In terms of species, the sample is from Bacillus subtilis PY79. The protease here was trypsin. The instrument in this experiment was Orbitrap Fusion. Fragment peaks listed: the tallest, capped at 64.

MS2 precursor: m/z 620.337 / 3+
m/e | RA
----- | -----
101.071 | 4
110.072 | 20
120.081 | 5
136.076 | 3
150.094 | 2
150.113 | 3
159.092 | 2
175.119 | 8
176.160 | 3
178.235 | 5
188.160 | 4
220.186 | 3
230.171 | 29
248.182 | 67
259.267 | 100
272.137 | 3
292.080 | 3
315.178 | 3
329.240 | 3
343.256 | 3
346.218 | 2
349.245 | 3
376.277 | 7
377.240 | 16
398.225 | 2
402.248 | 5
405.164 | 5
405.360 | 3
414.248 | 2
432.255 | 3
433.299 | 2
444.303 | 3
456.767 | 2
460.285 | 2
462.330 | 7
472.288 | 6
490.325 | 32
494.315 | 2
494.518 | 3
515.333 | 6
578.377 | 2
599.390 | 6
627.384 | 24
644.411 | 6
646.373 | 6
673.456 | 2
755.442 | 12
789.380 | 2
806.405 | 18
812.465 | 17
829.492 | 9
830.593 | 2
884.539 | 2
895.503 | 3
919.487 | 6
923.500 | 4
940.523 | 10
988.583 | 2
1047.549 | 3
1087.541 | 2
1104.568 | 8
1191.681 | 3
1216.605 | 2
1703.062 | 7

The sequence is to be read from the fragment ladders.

Neutral mass 1857.989 Da (precursor m/z 620.337, 3+).

The y series goes from the C-terminus, and its starting value is water plus a proton (19.018):
y1 175.119: +156.101 = R
y3 402.248: +227.129 = a gap consistent with A + R, or L/I + N, or Q + V
y4 515.333: +113.085 = L/I
y5 646.373: +131.040 = M
y6 806.405: +160.032 = C(+57.02)
y7 919.487: +113.082 = L/I
y8 1047.549: +128.062 = Q
y9 1104.568: +57.019 = G
Subtracting the last y ion from MH+: 754.43 = an unread stretch

The b-ion series, read from the N-terminus, with a start of 1.007 (one proton):
b1 377.240: +376.233 = F with the terminal +229.16
b2 490.325: +113.085 = L/I
b3 627.384: +137.059 = H
b4 755.442: +128.058 = Q
b5 812.465: +57.023 = G
b6 940.523: +128.058 = Q

Combined: (+229.16)-FLHQGQLC(+57.02)ML{227.129}R. These steps give only the mass of each gap. Leu and Ile weigh the same, so both are written L.

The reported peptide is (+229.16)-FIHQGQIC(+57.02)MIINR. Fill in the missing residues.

The gap of 227.129 is IN, calculated 227.127.
Its calculated mass is 1857.991 Da, and the precursor gives 1857.989.

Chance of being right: 99%
Fragment assignments: {"101.071": "imm(Q)", "110.072": "imm(H)", "120.081": "imm(F)", "175.119": "y1+", "230.171": "cleaved tag", "272.137": "y2-NH3+", "292.080": "internal-C(+57.02)M", "315.178": "y5-NH3++", "349.245": "a1+", "377.240": "b1+", "398.225": "b5-NH3++", "402.248": "y3+", "405.164": "internal-IC(+57.02)M", "462.330": "a2+", "490.325": "b2+", "515.333": "y4+", "599.390": "a3+", "627.384": "b3+", "646.373": "y5+", "755.442": "b4+", "789.380": "y6-NH3+", "806.405": "y6+", "812.465": "b5+", "919.487": "y7+", "923.500": "b6-NH3+", "940.523": "b6+", "1047.549": "y8+", "1087.541": "y9-NH3+", "1104.568": "y9+"}